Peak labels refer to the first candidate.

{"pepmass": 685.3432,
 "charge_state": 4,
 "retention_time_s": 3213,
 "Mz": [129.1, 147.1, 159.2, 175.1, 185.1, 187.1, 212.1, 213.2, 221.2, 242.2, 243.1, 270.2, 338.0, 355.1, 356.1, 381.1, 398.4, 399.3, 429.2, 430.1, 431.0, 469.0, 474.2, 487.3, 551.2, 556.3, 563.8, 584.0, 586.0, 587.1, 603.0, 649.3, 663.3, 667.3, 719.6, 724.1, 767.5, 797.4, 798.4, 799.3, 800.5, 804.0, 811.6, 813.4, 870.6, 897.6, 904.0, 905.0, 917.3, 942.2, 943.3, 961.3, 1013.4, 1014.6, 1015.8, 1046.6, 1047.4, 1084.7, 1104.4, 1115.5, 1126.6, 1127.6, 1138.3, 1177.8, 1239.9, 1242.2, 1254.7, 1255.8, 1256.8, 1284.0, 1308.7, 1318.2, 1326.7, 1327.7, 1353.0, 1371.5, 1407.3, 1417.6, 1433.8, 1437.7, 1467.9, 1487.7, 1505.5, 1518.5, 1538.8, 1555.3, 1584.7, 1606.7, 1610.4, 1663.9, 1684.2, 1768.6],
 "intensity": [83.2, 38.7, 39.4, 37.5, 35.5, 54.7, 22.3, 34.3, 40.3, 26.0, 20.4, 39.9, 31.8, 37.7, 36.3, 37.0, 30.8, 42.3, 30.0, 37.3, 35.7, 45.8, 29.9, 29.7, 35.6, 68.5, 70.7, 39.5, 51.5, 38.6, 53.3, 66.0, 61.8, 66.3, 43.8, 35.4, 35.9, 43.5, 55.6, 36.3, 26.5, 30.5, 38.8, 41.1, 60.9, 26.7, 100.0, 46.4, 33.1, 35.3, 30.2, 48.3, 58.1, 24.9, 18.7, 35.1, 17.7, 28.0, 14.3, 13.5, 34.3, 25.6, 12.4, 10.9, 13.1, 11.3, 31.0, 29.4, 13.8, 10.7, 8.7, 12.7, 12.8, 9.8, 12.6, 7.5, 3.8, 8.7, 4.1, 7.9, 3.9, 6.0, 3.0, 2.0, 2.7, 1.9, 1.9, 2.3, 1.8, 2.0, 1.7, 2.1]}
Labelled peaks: y1 (175.1), y4 (474.2), y6 (724.1), y7 (811.6), y9 (1013.4), y10 (1126.6), y10^2 (563.8), y11 (1254.7), y12^2 (663.3), y16^2 (870.6), b5 (556.3), b7 (797.4), b7^2 (399.3), y12-NH3 (1308.7), y15-H2O (1606.7), y9 iso1 (1014.6), y10 iso1 (1127.6), y11 iso1 (1255.8)
Plausible peptides:
1. KENALIQMADGNQAQLAMSHLNGQR [secure, 99%]
Elemental formula: C112H188N38O38S2
Theoretical neutral mass: 2737.3388 Da
Share of listed intensity explained: 26%
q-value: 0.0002
Observed mass: 2737.344 Da

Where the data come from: Sample source (organism): Xenopus laevis. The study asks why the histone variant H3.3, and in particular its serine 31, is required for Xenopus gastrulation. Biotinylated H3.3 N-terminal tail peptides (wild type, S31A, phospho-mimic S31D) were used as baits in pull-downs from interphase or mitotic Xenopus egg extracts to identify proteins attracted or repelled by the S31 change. Sample conditions: material: egg extract; extract: biotinylated H3.3 N-terminal tail peptide pull-down, streptavidin beads. enzyme=trypsin. How were the spectra acquired? On Orbitrap Fusion, using HCD. Fragment m/z values are accurate only to about 0.5.